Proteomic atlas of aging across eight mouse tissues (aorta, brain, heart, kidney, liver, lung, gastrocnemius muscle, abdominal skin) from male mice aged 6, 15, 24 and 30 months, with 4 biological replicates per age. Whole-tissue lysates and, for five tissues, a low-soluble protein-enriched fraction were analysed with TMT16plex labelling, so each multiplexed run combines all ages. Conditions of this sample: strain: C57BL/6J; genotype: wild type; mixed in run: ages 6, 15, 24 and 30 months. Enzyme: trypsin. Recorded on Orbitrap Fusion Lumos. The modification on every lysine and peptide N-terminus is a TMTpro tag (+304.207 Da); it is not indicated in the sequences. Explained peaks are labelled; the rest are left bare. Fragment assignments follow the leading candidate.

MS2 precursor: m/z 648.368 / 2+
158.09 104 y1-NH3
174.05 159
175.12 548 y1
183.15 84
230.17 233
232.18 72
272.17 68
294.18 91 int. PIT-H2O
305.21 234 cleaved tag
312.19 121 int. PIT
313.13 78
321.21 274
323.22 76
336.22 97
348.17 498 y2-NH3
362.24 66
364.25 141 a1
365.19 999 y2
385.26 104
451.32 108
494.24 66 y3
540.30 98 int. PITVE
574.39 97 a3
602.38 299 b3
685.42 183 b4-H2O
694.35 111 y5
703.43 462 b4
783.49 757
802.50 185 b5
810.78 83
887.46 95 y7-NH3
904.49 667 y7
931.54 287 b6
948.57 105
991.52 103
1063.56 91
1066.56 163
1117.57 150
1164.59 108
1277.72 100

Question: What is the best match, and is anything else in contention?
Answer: SPITVEW[Trp->Kynurenin]R (confidence 0.90)

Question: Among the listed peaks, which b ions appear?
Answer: b3, b4, b5 and b6.